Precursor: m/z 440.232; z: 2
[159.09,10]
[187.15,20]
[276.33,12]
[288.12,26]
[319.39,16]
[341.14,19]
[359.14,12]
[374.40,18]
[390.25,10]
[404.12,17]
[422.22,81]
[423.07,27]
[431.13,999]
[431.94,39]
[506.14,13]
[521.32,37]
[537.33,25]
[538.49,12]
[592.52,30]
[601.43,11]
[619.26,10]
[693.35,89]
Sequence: DATAFINK [firm, 99%]
Calculated monoisotopic mass: 878.4498 Da
Matched intensity: 77%
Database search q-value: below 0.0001
Neutral mass: 878.449 Da
Stretches of unproven order: D1-A2, F5-K8
Labelled peaks:
m/z 431.13: prec-H2O++
m/z 693.35: y6
m/z 521.32: y4
m/z 592.52: y5
m/z 288.12: b3

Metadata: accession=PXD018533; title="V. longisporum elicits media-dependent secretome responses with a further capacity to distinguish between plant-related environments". Sample species: Verticillium longisporum. The study compares the secreted proteins (exoproteome) of the vascular plant pathogen Verticillium longisporum grown in different media, including non-plant media, pectin-rich simulated xylem medium and xylem sap extracted from Brassica napus. Pre-grown mycelium was shifted into each medium for four days, and supernatant proteins were analysed by gel-based label-free LC-MS/MS. The sample: strain: Vl43; material: culture supernatant (exoproteome); medium: simulated xylem medium; time: 4 days in test medium after 4 days pre-culture. Proteins were digested with trypsin. Mass spectrometer: LTQ Orbitrap Velos. Fragmentation method: CID. Fragment masses are of low resolution, good to about 0.5 m/z.